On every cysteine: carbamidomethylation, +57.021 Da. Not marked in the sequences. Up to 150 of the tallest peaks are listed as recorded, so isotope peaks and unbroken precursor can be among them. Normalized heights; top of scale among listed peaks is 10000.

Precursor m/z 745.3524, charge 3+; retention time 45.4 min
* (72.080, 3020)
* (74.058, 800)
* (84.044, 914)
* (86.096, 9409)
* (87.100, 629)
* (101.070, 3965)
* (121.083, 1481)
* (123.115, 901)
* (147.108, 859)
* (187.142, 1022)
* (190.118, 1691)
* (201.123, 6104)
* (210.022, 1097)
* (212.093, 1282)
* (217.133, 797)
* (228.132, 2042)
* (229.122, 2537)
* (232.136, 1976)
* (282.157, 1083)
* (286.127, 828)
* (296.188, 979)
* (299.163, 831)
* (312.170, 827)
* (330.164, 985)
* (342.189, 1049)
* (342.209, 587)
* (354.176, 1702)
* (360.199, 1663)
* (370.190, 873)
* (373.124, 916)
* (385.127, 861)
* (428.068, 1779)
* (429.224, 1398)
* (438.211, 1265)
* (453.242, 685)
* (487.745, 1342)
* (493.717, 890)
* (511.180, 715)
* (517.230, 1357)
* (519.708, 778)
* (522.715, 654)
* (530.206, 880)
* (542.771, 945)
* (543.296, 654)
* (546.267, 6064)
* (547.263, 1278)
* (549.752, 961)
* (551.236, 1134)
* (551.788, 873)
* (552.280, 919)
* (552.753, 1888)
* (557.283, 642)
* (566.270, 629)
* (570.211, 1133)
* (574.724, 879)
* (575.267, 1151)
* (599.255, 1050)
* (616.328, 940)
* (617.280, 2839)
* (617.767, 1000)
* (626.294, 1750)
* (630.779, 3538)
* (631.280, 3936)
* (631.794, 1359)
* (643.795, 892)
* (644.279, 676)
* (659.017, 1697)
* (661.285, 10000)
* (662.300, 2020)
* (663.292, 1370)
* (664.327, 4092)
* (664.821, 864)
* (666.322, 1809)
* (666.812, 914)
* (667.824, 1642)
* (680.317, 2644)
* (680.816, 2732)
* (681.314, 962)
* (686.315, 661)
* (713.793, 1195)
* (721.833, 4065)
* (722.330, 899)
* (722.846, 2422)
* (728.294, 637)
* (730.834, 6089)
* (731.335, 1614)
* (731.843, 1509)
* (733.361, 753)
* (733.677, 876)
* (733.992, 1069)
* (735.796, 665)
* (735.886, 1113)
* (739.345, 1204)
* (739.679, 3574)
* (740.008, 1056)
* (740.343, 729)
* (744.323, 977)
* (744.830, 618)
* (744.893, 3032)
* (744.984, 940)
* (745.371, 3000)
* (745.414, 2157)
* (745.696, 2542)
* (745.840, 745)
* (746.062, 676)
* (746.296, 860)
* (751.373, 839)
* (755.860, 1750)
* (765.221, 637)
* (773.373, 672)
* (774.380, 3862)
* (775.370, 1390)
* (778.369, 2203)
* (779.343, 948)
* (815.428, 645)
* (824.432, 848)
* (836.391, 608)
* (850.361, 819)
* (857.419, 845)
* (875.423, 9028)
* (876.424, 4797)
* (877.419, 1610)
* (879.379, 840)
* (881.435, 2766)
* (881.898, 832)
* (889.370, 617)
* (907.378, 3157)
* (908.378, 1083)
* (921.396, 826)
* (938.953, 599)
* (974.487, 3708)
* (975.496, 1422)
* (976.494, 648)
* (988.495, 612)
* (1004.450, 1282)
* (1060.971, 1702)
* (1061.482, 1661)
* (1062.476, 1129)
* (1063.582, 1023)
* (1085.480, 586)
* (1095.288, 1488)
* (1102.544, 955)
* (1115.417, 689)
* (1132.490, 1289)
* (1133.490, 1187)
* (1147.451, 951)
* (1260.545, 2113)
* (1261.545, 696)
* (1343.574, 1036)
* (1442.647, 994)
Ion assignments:
- 232.136: y2
- 360.199: y3
- 546.267: y5
- 661.285: y6
- 774.380: y7
- 875.423: y8
- 438.211: y8++
- 974.487: y9
- 487.745: y9++
- 1102.544: y10
- 551.788: y10++
- 664.327: y13++
- 881.435: y16++
- 938.953: y17++
- 626.294: y17+++
- 1060.971: y19++
- 229.122: b2
- 907.378: b7
- 1004.450: b8
- 1132.490: b10
- 1260.545: b11
- 630.779: b11++
- 680.317: b12++
- 730.834: b13++
- 342.189: y3-H2O
- 857.419: y8-H2O
- 542.771: y10-H2O++
- 570.211: b5-H2O
- 889.370: b7-H2O
- 493.717: b8-H2O++
- 522.715: b9-NH3++
- 1442.647: b13-H2O
- 721.833: b13-H2O++
- 778.369: b14-H2O++
- 836.391: b15-NH3++
- 201.123: a2
- 330.164: a3
- 879.379: a7
- 739.345: precursor-H2O+++
- 739.679: precursor-NH3+++
- 354.176: int. PGAQ
- 453.242: int. PGAQV
- 72.080: imm. V
- 84.044: imm. E-H2O
- 86.096: imm. L/I
- 101.070: imm. Q
- 87.100: imm. L/I isotope
- 631.280: b11++ isotope
- 680.816: b12++ isotope
- 681.314: b12++ 2nd isotope
- 722.330: b13-H2O++ isotope
- 731.335: b13++ isotope
- 731.843: b13++ 2nd isotope
- 740.008: precursor-NH3+++ isotope
- 740.343: precursor-NH3+++ 2nd isotope
- 876.424: y8 isotope
- 908.378: b7 isotope
- 975.496: y9 isotope
- 976.494: y9 2nd isotope
- 1061.482: y19++ isotope
- 1133.490: b10 isotope
- 1261.545: b11 isotope
Likeliest peptide: IDEDDRYPGAQVTIDGEQGR (confident, 99%)
Modified residues: none; Precursor mass error: +4.8 ppm; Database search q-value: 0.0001; Order taken from the database: D5-Y7, G9-A10, G16-E17, G19-R20

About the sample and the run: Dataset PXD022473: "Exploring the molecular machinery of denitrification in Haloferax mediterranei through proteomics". Sample origin: Haloferax mediterranei ATCC 33500. The protease used was trypsin. Fragmentation technique: CID.